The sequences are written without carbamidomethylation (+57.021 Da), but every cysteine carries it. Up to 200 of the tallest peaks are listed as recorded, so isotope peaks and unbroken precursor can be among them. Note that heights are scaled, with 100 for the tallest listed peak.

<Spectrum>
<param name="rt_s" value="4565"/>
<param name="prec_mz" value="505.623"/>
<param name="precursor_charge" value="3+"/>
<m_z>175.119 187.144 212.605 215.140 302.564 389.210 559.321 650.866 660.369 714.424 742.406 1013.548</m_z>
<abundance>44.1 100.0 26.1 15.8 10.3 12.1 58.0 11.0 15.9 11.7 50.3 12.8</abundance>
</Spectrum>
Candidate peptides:
1. TIIREELTGIVDR: 99%
Modified residues: none; Calculated monoisotopic mass: 1513.8464 Da; Matched intensity: 87%; Backbone bonds with an ion: 7 of 12; From protein: DNA gyrase subunit A (gyrA, A0ACD4B600); Observed mass: 1513.847 Da; Stretches of unproven order: T1-I2, I3-E6, V11-D12
Assigned peaks: 175.119: y1 | 389.210: y3 | 559.321: y5 | 660.369: y6 | 650.866: y11^2 | 215.140: b2 | 742.406: b6 | 1013.548: b9 | 187.144: a2

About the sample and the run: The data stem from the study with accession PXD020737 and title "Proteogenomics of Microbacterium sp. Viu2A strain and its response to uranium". Taxonomy: Microbacterium sp. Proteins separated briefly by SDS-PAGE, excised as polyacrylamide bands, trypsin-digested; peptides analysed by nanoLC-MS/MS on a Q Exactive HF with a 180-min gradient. Conditions of this sample: strain: Viu2A. Protease: trypsin. Instrument for these spectra: Q Exactive HF.